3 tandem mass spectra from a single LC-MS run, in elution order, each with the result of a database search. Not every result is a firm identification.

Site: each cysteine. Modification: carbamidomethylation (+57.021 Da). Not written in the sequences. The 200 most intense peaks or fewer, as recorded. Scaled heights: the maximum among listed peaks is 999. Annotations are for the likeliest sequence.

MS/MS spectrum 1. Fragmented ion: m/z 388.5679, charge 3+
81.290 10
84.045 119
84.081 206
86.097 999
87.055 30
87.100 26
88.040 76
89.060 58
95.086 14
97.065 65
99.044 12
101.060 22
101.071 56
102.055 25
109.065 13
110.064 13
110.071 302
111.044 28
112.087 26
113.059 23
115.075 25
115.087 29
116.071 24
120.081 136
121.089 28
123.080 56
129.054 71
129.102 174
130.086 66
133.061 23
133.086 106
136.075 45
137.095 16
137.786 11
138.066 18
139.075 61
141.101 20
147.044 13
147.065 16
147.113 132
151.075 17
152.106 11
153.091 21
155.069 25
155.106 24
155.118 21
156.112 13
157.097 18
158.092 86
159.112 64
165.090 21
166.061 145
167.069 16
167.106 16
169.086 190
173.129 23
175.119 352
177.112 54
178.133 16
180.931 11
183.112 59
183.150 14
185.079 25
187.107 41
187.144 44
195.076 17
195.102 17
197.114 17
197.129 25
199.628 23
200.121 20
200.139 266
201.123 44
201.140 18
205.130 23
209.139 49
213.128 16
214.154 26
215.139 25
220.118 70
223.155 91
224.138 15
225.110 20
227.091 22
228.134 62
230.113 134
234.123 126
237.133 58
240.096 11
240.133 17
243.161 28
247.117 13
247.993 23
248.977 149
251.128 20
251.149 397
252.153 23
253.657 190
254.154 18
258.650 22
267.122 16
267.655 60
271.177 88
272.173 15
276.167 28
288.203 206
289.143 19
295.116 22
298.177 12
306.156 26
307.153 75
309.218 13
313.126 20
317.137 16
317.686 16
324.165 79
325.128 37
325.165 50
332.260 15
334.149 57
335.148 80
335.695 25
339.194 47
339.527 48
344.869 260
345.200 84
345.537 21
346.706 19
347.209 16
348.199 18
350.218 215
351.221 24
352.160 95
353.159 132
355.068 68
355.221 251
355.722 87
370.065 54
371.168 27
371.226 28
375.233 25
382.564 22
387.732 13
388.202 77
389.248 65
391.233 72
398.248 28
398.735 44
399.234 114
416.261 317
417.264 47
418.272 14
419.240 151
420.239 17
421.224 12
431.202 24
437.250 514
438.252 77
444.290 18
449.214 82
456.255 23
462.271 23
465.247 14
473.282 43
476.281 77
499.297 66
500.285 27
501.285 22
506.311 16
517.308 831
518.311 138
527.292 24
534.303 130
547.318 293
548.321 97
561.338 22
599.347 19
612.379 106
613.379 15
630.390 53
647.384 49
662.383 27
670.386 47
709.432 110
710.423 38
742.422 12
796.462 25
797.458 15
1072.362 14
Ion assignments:
y1 175.12
y2 288.20
y3 416.26
y4 517.31
y5 630.39
b2 251.15
b3 350.22
b4 437.25
b5 534.30
b5^2+ 267.66
b6 647.38
y1-NH3 158.09
y2-NH3 271.18
y3-H2O 398.25
y3-NH3 399.23
y3-NH3^2+ 200.12
y4-H2O 499.30
y4-NH3 500.29
y5-H2O 612.38
y6-H2O 709.43
y6-NH3 710.42
y6-H2O^2+ 355.22
y7-H2O 796.46
y7-H2O^2+ 398.74
b4-H2O 419.24
b5-H2O^2+ 258.65
a2 223.16
a5 506.31
parent-H2O^3+ 382.56
VS-CO internal 159.11
VS internal 187.11
LT-CO internal 187.14
LT-H2O internal 197.13
HV-CO internal 209.14
LT internal 215.14
TQ internal 230.11
HV internal 237.13
SPL internal 298.18
HVS-H2O internal 306.16
HVS internal 324.17
Q-NH3 immonium 84.05
L/I immonium 86.10
Q immonium 101.07
H immonium 110.07
R-NH3 immonium 112.09
L/I immonium isotope 87.10
b2 isotope 252.15
b3 isotope 351.22
y6-H2O^2+ isotope 355.72
y3 isotope 417.26
b4 isotope 438.25
y4 isotope 518.31
y5-H2O isotope 613.38
Candidates, best first: {"LHVSPLTQIR": "99%"}

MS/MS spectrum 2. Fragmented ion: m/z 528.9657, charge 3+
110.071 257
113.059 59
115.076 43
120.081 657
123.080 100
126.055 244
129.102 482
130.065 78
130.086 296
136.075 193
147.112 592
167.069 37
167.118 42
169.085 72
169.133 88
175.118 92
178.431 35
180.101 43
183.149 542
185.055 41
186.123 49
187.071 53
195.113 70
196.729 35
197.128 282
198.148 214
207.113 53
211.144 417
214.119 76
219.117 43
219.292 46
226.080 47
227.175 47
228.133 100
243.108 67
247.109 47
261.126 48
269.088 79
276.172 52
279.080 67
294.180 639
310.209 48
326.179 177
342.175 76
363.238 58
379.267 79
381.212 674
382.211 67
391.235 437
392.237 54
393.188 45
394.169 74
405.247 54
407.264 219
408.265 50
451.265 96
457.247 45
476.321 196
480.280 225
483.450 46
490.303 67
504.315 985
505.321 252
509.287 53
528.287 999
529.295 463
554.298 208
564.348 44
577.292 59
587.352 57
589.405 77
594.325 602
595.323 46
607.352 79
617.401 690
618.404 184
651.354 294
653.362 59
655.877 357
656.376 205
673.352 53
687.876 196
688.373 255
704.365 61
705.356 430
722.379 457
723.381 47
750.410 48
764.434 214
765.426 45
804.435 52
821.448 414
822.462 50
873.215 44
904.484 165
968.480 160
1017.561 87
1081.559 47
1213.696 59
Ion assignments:
y1 147.11
y2 294.18
y3 381.21
y4 480.28
y5 594.33
y6 722.38
y7 821.45
y8 968.48
y9 1081.56
y12^2+ 687.88
b2 211.14
b4 405.25
b5 504.32
b6 617.40
b7 764.43
y1-H2O 129.10
y1-NH3 130.09
y2-H2O 276.17
y5-NH3 577.29
y6-H2O 704.37
y6-NH3 705.36
y8-CH4SO 904.48
y11-CH4SO 1213.70
y12-CH4SO^2+ 655.88
a2 183.15
a5 476.32
a6 589.41
PP-CO internal 167.12
PV-CO internal 169.13
NV-CO internal 186.12
PP internal 195.11
PV internal 197.13
NV internal 214.12
M[+15.9949]V-CO internal 219.12
VQ internal 228.13
QN internal 243.11
M[+15.9949]V internal 247.11
IM[+15.9949] internal 261.13
PVI internal 310.21
VQN internal 342.18
PPPV internal 391.24
PPVI internal 407.26
PVIM[+15.9949] internal 457.25
PPVIM[+15.9949] internal 554.30
PPPVIM[+15.9949] internal 651.35
PPVIM[+15.9949]V internal 653.36
F immonium 120.08
y3 isotope 382.21
PPPV internal isotope 392.24
PPVI internal isotope 408.27
b5 isotope 505.32
y5 isotope 595.32
b6 isotope 618.40
y12-CH4SO^2+ isotope 656.38
y12^2+ isotope 688.37
y6 isotope 723.38
Candidates, best first: {"IPPPVIM[+15.9949]VQNVSFK": "99%"}

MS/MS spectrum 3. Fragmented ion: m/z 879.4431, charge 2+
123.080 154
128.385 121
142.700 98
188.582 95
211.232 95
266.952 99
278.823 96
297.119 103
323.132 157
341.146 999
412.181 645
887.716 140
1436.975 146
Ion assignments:
b4 341.15
b5 412.18
b4-H2O 323.13
Candidates, best first: {"GEPGAILTGDVPLEMMK": "60%"}

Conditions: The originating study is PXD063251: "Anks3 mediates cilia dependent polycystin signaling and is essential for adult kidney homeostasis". The sample analysed here came from Mus musculus. Sample conditions: strain: Pkd1 flox/flox; Pax8rtTA; TetOCre; material: primary kidney cell culture; extract: anti-Anks3 immunoprecipitate, 75 kDa gel band. Digest: trypsin. Data were collected on Q Exactive Plus.